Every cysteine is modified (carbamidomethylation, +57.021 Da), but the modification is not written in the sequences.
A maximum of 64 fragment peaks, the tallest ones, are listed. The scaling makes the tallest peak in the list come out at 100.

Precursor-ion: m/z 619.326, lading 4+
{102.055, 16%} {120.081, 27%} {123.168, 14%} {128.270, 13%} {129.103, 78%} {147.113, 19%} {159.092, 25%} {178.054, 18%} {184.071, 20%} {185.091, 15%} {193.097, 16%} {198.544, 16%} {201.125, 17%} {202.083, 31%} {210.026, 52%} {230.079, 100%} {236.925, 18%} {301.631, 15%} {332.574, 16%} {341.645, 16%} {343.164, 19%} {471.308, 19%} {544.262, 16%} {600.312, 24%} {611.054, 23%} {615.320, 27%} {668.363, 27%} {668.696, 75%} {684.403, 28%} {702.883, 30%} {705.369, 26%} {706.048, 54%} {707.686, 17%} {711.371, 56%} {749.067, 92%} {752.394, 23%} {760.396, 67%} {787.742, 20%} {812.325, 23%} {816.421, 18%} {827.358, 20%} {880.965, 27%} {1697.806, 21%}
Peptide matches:
#1 NDLENKIQDWYDKKGPAAIQK 0.90
Chemical formula: C110H172N30O35 | Monoisotopic mass: 2473.2601 Da | Explained intensity: 48% | From protein: Keratin, type I cytoskeletal 9 (KRT9, P35527) | Protein positions: 179-199 | Neutral mass: 2473.275 Da
Fragment assignments: 230.079 b_2; 749.067 y_19^3; 129.103 y_1-18; 760.396 y_13^2; 711.371 y_18^3; 202.083 a_2; 702.883 y_12^2; 684.403 y_7; 668.363 y_17^3; 880.965 y_15^2; 159.092 imm. W; 147.113 y_1; 343.164 b_3; 102.055 imm. E

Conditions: The biological material was derived from Homo sapiens. Sample conditions: strain: HUVEC; material: endothelial cell lysate immunoprecipitate; treatment: untreated; time: 0 min; extract: control IP (mouse IgG); method: nanoLC-MS/MS Q Exactive, label-free DDA. Fragmentation mode: HCD.